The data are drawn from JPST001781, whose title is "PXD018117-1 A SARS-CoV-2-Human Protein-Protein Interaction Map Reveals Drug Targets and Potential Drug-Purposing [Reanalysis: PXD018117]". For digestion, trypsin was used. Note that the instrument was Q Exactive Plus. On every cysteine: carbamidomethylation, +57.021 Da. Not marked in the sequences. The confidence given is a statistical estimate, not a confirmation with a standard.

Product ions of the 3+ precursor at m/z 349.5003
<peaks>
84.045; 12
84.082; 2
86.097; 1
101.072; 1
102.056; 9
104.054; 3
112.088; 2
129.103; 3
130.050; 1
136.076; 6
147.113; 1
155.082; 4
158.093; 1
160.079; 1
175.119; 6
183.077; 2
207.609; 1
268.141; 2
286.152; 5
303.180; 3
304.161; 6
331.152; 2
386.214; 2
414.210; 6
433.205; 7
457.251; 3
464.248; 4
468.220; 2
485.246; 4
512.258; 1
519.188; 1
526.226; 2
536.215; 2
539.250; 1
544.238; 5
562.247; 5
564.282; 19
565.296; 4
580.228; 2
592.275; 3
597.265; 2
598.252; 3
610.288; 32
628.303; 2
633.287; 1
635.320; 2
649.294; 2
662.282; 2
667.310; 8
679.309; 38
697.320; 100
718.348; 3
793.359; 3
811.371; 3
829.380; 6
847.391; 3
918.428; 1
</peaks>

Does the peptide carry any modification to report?
The answer is no.

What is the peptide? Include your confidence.
REQAEEER
Confidence in the match: near certain, 99%

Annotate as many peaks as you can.
immonium E-H2O	84.045
immonium Q	101.072
immonium E	102.056
immonium R-NH3	112.088
y1-NH3+	158.093
y1+	175.119
b3++	207.609
b2-H2O+	268.141
b2+	286.152
y2+	304.161
a3+	386.214
b3+	414.210
y3+	433.205
a4+	457.251
b4-NH3+	468.220
b4+	485.246
y4-H2O+	544.238
y4+	562.247
b5-NH3+	597.265
y5+	633.287

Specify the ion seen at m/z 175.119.
That's y1+ at m/z 175.119, in other words the last residue (R), charge 1+.